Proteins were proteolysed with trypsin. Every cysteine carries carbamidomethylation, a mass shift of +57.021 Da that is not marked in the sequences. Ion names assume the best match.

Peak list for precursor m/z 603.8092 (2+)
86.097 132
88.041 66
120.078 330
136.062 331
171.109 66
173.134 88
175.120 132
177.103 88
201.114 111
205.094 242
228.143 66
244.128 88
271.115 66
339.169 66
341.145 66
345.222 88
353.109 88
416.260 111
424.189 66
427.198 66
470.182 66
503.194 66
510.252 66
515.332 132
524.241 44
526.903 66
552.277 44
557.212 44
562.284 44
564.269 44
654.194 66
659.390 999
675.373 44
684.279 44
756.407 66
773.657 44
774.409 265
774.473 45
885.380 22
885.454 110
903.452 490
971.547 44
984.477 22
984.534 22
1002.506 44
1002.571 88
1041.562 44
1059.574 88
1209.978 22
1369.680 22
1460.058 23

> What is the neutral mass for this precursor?
1205.604 Da, found by subtracting 1.00728 from the m/z and multiplying the difference by 2.

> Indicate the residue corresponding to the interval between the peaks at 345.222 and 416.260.
The gap is 71.038, which matches alanine (A), residue mass 71.037.

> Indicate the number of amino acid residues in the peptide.
A total of 12 residues.

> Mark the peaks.
175.12: y1
345.22: y3
416.26: y4
515.33: y5
659.39: y7
774.41: y8
903.45: y9
1002.51: y10
1059.57: y11
205.09: b2
756.41: y8-H2O
885.45: y9-H2O
984.53: y10-H2O
1041.56: y11-H2O
177.10: a2
171.11: int(VA)
244.13: int(GSV)
86.10: imm. L/I
88.04: imm. D
120.08: imm. F

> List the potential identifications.
FGVEDGSVAGLR
Estimated probability: 0.99
Close rivals: -

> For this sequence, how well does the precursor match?
The calculated m/z is 603.8093, so the error is -0.2 ppm.